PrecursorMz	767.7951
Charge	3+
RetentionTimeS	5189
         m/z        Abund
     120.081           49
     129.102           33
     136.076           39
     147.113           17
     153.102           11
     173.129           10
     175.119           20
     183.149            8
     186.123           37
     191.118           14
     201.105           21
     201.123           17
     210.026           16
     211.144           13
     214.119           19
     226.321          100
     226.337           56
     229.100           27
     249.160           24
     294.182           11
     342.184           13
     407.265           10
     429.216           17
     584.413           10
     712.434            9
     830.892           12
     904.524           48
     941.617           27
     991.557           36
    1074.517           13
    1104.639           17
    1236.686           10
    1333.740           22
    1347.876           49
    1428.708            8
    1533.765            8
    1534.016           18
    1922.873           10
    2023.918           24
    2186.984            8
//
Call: NVLSGQNLQPPVIPLFPVIKK [high, 90%]
Modified residues: none
Chemical formula: C109H181N27O27
Intensity explained: 29%
Backbone bonds with an ion: 5 of 20
Taxon: Rattus norvegicus
Neutral mass: 2300.363 Da
Order taken from the database: N1-V2, L3-Q9, P10-I13, P14-F16, P17-K20
Ions assigned: immonium F at 120.08; y1-H2O at 129.10; y1 at 147.11; a2 at 186.12; b2 at 214.12; int. PPV at 294.18; int. PPVI at 407.27; y5 at 584.41; y8 at 941.62; y12 at 1347.88
Another precursor seems to contribute: ISPMLSPFISSVVR/2 at m/z 766.93, with y1 at 175.12; b2 at 201.12; b4 at 429.22; y8 at 904.52; y9 at 991.56; y10 at 1104.64

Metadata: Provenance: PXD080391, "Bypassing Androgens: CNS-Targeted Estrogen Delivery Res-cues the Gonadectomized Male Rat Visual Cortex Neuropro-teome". Sample organism: Rattus norvegicus. Experimental condition: strain: Brown Norway; material: visual cortex. For digestion, trypsin was used. For these measurements the instrument was Orbitrap Exploris 480.